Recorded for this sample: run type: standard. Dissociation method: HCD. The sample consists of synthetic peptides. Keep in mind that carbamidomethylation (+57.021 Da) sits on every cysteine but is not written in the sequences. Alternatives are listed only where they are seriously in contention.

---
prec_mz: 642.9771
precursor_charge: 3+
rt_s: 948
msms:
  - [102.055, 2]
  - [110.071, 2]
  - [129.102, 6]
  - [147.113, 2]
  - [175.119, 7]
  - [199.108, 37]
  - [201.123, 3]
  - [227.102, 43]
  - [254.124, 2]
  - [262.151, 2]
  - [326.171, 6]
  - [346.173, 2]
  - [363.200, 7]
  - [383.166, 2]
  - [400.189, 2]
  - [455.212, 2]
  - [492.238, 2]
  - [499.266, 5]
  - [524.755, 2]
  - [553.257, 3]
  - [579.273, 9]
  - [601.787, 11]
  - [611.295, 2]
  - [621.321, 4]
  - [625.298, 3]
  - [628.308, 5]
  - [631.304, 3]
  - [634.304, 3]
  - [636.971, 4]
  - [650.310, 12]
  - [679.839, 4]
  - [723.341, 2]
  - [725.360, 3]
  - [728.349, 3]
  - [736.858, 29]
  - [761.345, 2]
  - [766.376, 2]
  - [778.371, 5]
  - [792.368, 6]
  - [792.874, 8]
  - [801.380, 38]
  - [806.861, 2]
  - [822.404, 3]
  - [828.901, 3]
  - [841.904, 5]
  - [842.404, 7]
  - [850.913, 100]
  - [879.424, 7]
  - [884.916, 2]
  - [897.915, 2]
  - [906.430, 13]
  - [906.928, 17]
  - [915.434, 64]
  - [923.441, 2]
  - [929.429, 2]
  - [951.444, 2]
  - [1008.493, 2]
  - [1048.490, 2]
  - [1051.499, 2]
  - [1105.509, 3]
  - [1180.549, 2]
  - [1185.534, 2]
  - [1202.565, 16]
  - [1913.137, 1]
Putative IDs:
1. PEVENRPPETQASETSR, high, 99%
PTMs: none
Formula: C78H127N25O32
Intensity explained: 89%
Precursor neutral mass: 1925.909 Da
Order not fixed by the main ion series: P8-E9
Labelled peaks:
102.06,Imm-E
175.12,y1
199.11,a2
227.10,b2
262.15,y2
326.17,b3
346.17,y3-NH3
363.20,y3
455.21,b4
492.24,y4
499.27,int. VENR
524.76,b9++
553.26,y10++
579.27,y5
601.79,y11++
636.97,p-H2O+++
650.31,y6
679.84,y12++
725.36,b6
728.35,y13-NH3++
736.86,y13++
761.35,y7-NH3
778.37,y7
792.37,y14-H2O++
792.87,y14-NH3++
801.38,y14++
822.40,b7
841.90,y15-H2O++
842.40,y15-NH3++
850.91,y15++
879.42,y8
906.43,y16-H2O++
906.93,y16-NH3++
915.43,y16++
1105.51,y10
1185.53,y11-NH3
1202.57,y11